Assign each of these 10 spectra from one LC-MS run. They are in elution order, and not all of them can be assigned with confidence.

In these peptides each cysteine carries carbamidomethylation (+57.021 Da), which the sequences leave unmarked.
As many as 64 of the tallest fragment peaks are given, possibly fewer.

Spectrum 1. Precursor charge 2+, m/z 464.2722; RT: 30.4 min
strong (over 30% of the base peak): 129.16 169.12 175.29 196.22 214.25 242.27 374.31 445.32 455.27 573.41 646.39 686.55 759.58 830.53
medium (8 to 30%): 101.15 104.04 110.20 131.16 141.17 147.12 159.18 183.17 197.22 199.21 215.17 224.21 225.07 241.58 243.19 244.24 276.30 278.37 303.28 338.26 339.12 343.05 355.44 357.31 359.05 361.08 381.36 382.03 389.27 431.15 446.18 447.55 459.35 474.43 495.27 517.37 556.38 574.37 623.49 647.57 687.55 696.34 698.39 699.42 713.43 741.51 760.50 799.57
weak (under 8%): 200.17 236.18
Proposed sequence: VAALNGLNR (0.50) / anything else (0.50)
Observed mass: 926.530 Da
Labelled peaks:
y6	686.55
precursor-H2O(2+)	455.27
y5	573.41
a3	214.25
y1	175.29
b3	242.27
b3-H2O	224.21
y5-NH3	556.38
y6 isotope	687.55
b4	355.44
y4	459.35
y5 isotope	574.37

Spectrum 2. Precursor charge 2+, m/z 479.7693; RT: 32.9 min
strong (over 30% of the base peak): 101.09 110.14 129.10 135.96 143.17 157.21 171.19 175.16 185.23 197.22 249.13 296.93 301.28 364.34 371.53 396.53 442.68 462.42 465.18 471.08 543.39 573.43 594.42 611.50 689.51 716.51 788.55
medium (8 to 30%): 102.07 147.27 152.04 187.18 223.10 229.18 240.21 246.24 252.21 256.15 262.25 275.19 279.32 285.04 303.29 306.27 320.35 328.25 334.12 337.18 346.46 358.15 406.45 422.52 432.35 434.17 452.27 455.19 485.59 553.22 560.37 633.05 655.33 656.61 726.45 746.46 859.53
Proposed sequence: VGLEGAEKR (0.98)
Calculated monoisotopic mass: 957.5243 Da | Explained intensity: 18% | Bond coverage: 7 of 8 | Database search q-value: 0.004 | Observed mass: 957.524 Da
Labelled peaks:
a2	129.10
y6	689.51
y1	175.16
precursor-H2O(2+)	471.08
b2	157.21
y3	432.35
y5	560.37
y2	303.29
y8	859.53
b3-H2O or y4(2+)	252.21

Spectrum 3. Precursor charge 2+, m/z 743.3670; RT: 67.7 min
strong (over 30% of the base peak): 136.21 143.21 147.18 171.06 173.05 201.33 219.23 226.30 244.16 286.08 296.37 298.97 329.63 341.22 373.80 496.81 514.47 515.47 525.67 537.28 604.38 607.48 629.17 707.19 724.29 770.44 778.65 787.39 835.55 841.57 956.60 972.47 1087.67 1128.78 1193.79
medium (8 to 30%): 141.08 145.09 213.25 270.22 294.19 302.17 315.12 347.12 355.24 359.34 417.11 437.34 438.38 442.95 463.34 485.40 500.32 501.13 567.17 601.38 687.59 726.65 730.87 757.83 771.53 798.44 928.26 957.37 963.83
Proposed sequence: GIDMLDAPVSGGEPK (0.95)
Calculated monoisotopic mass: 1484.7181 Da | Explained intensity: 22% | Bond coverage: 8 of 14 | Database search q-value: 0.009 | Observed mass: 1484.719 Da
Labelled peaks:
b3	286.08
y10	956.60
y2	244.16
y9	841.57
b2	171.06
y8	770.44
y1	147.18
a2	143.21
y3-H2O	355.24
y8 isotope	771.53
b4	417.11

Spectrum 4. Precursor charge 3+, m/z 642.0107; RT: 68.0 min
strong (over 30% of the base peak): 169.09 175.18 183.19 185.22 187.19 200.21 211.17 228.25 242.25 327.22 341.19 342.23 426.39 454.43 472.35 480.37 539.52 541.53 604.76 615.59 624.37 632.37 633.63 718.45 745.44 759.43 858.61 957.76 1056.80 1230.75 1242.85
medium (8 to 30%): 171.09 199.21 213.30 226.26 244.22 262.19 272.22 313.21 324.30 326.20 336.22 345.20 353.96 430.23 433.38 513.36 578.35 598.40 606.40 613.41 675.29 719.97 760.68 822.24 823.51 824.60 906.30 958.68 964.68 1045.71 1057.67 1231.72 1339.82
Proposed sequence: LSASLATGGLSPRQCLHR (0.30) / anything else (0.70)
Observed mass: 1923.010 Da
Labelled peaks:
b5	472.35
b4-H2O	341.19
y1	175.18
y17(2+)	906.30
b13(2+)	606.40
a3	244.22
y3(2+)	213.30
b14	1339.82
b3	272.22

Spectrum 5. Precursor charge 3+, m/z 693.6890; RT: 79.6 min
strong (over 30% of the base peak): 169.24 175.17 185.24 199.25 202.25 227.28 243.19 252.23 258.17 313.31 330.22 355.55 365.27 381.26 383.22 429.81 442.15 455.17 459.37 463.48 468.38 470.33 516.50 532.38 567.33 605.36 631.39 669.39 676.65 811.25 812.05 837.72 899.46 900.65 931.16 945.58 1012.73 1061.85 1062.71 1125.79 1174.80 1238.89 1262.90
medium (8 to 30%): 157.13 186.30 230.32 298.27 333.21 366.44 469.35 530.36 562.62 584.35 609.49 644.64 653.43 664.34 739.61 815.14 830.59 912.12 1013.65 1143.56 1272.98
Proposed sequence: SNQEPATILLIDDHPM[Oxidation]LR (0.99)
Calculated monoisotopic mass: 2078.0466 Da | Explained intensity: 30% | Bond coverage: 11 of 17 | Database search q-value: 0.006 | Observed mass: 2078.045 Da
Labelled peaks:
y14(2+)	811.25
y10	1238.89
y5	669.39
y8	1012.73
y9	1125.79
y7	899.46
b4	459.37
b3	330.22
b2	202.25
y11(2+)	676.65
y1	175.17
y4	532.38
y8 isotope	1013.65
y1-H2O	157.13
y15(3+)	584.35
b4(2+)	230.32
b6-H2O	609.49

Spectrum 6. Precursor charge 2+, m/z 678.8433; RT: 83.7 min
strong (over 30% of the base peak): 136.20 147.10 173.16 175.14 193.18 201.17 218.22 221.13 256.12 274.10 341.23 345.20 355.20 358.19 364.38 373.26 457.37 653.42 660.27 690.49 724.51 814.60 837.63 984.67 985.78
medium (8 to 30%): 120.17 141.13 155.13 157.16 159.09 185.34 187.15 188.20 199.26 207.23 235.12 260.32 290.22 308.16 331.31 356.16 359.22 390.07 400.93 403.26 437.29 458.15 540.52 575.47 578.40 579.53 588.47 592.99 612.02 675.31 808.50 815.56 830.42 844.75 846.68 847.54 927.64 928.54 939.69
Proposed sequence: ASDVFLAVESYR (0.99)
Calculated monoisotopic mass: 1355.6721 Da | Explained intensity: 33% | Bond coverage: 7 of 11 | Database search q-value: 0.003 | Observed mass: 1355.672 Da
Labelled peaks:
y7	837.63
y6	724.51
y8	984.67
b3	274.10
Y immonium	136.20
y1	175.14
y5	653.42
b3-H2O	256.12
b4-H2O	355.20
b4	373.26
y8 isotope	985.78
F immonium	120.17
b2-H2O	141.13
y1-H2O	157.16
b2	159.09

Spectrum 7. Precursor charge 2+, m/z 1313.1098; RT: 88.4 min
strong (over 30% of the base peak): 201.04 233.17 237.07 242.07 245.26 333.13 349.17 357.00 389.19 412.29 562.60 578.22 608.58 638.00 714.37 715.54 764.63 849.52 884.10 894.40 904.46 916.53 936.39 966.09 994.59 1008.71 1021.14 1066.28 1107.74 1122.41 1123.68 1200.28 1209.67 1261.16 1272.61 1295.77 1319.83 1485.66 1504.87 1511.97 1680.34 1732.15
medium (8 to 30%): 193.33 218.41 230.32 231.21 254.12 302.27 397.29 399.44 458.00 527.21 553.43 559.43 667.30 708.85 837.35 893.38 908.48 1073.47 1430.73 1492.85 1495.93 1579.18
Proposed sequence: GAVPYAYTANLGQPDEEDYDAIPR (0.70) / anything else (0.30)
Observed mass: 2624.205 Da
Labelled peaks:
y11	1319.83
b9	894.40
y13	1504.87
y7	849.52
b10	1008.71
y9	1107.74
y15	1732.15
b6	559.43
y12-NH3	1430.73
y2-H2O	254.12
y5-H2O	553.43

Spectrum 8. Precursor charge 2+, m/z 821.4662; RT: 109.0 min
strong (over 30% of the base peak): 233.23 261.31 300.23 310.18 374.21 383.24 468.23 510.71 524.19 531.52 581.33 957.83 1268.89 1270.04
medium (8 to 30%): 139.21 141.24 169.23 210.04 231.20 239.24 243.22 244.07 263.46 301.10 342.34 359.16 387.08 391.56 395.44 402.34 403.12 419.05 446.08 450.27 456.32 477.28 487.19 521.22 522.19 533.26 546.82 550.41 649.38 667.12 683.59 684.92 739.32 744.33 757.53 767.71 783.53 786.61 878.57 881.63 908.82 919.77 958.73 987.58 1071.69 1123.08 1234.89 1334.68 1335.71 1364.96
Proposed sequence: M[Oxidation]IIPALDLIDGTVVR (0.40) / anything else (0.60)
Observed mass: 1640.918 Da
Labelled peaks:
y12	1268.89
b2	261.31
b3	374.21
a2	233.23
y12 isotope	1270.04
y5	531.52
y13-NH3	1364.96
b2-H2O	243.22
y9	987.58

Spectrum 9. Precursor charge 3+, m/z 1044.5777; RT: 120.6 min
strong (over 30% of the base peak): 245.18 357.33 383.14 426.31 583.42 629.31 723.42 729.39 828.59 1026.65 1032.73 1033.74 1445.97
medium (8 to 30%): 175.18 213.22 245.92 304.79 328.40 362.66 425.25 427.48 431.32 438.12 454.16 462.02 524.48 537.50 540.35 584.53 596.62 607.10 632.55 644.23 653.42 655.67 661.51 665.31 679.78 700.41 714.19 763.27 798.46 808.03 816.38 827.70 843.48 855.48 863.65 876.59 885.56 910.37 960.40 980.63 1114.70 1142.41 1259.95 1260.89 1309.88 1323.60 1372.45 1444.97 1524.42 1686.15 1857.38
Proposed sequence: LVLQDMLMLSHLVRRPRLPTGQPFGTR (0.20) / VVALGDTDFTDVAAVVITAADSRSGILTLLK (0.10) / anything else (0.70)
Observed mass: 3130.711 Da
Labelled peaks (best match):
a4	426.31
b14-H2O(2+)	816.38
y10(2+)	537.50
y22(3+)	855.48
b2	213.22
y1	175.18
y8	863.65
b6	700.41
b4	454.16
y9	960.40

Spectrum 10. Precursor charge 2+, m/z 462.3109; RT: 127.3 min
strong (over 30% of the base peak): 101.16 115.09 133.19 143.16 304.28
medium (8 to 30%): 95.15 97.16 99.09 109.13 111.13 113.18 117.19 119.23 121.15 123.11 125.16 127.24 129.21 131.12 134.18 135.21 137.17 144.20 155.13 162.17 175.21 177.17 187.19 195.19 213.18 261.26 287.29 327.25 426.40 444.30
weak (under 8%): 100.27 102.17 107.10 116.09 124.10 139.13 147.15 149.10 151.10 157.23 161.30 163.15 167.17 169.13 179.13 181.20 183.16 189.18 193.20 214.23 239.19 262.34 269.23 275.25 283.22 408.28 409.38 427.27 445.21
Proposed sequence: VIPVAIRR (0.25) / anything else (0.75)
Observed mass: 922.607 Da
Labelled peaks:
b2	213.18
y3	444.30
y1	175.21
b2-H2O	195.19
y3-H2O	426.40
b4	409.38
y3 isotope	445.21

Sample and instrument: The digesting enzyme was trypsin. Fragmentation: HCD. Fragment masses are of low resolution, good to about 0.5 m/z.